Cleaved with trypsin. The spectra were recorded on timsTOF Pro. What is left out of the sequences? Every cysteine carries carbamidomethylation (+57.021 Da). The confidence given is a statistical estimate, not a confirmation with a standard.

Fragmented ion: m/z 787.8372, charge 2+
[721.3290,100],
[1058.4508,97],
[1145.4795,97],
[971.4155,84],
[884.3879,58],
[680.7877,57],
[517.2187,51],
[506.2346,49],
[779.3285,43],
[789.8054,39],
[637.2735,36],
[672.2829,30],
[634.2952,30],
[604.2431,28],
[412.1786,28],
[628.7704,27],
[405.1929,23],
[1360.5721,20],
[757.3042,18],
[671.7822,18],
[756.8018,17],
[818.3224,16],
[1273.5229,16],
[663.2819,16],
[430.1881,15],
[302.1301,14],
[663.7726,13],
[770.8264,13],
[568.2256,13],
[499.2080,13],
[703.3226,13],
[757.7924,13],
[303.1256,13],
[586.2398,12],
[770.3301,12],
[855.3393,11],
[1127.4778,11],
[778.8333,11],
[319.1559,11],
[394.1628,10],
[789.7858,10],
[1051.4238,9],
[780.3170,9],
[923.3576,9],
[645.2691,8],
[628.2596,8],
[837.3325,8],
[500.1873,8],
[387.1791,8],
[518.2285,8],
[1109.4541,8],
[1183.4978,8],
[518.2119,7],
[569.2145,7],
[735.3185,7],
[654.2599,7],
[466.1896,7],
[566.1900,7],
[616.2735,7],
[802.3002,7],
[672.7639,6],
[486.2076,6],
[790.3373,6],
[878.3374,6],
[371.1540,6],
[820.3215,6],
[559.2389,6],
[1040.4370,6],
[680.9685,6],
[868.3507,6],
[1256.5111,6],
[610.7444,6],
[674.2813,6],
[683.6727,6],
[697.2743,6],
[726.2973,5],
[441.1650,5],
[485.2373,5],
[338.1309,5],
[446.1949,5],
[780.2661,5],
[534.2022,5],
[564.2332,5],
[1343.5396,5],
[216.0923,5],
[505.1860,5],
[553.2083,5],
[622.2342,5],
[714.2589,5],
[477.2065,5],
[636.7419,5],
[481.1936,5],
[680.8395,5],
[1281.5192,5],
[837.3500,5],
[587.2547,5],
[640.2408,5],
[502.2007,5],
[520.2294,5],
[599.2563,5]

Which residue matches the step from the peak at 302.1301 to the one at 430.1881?
A difference of 128.0580 is observed; it matches glutamine (Q), residue mass 128.0586.

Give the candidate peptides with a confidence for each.
DVSQSSSYSQTEEK
Certainty: 99%
Alternative assignments: none

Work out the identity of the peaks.
302.1301 b(3); 303.1256 int SQS; 338.1309 int SSY; 387.1791 y(3)-H2O; 405.1929 y(3); 412.1786 b(4)-H2O; 430.1881 b(4); 466.1896 int SYSQ; 477.2065 y(8)-H2O 2+; 499.2080 b(5)-H2O; 500.1873 b(5)-NH3; 506.2346 y(4); 517.2187 b(5); 564.2332 y(10)-H2O 2+; 586.2398 b(6)-H2O; 634.2952 y(5); 637.2735 y(11) 2+; 671.7822 y(12)-H2O 2+; 680.7877 y(12) 2+; 703.3226 y(6)-H2O; 721.3290 y(6); 778.8333 parent-H2O 2+; 779.3285 parent-NH3 2+; 884.3879 y(7); 923.3576 b(9)-H2O; 971.4155 y(8); 1040.4370 y(9)-H2O; 1051.4238 b(10)-H2O; 1058.4508 y(9); 1127.4778 y(10)-H2O; 1145.4795 y(10); 1256.5111 y(11)-NH3; 1343.5396 y(12)-NH3; 1360.5721 y(12)